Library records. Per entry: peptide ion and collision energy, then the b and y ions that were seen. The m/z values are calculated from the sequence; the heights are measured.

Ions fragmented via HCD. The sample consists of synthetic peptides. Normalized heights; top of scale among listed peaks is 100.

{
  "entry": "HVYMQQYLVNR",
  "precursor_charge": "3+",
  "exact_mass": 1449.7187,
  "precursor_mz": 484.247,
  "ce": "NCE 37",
  "mz": [175.119,237.135,289.162,330.152,388.230,400.198,501.314,531.238,659.297,664.378,787.356,792.436],
  "intensity": [43,63,24,2,89,76,100,51,27,72,15,21],
  "annotation": ["y1","b2","y2","b5²⁺","y3","b3","y4","b4","b5","y5","b6","y6"]
}

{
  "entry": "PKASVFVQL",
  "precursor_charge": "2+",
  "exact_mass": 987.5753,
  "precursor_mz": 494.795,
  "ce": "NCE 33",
  "mz": [132.102,226.155,242.150,260.160,297.192,315.684,359.229,365.218,384.224,429.248,483.293,630.361,729.429,857.488],
  "intensity": [30,24,80,26,7,6,3,4,6,2,21,100,64,17],
  "annotation": ["y1","b2","b5²⁺","y2","b3","b6²⁺","y3","b7²⁺","b4","b8²⁺","b5","b6","b7","b8"]
}

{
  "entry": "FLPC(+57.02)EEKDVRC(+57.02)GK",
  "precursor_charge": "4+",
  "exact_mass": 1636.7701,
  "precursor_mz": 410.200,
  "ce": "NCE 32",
  "mz": [147.113,204.134,260.637,261.160,310.171,364.165,367.684,427.529,431.732,459.880,496.253,520.266,560.774,619.334,640.790,689.316,734.361,862.456,991.499,1120.542],
  "intensity": [10,3,1,7,100,6,3,1,7,40,7,8,9,17,55,6,17,7,6,1],
  "annotation": ["y1","y2","y4²⁺","b2","y5²⁺","y3","y6²⁺","y10³⁺","y7²⁺","y11³⁺","y8²⁺","y4","y9²⁺","y5","y10²⁺","y11²⁺","y6","y7","y8","y9"]
}

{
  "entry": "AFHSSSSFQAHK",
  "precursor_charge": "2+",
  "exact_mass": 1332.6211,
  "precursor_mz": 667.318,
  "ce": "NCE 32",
  "mz": [147.113,219.113,284.172,355.209,356.172,443.204,483.267,490.217,530.236,558.265,594.265,617.268,630.336,631.799,704.300,717.368,804.400,851.368,891.432,978.464,1050.464,1115.523,1187.523],
  "intensity": [6,3,25,12,49,12,5,2,3,100,6,2,5,11,2,7,16,3,34,74,14,13,2],
  "annotation": ["y1","b2","y2","y3","b3","b4","y4","b9²⁺","b5","y10²⁺","b11²⁺","b6","y5","y11²⁺","b7","y6","y7","b8","y8","y9","b10","y10","b11"]
}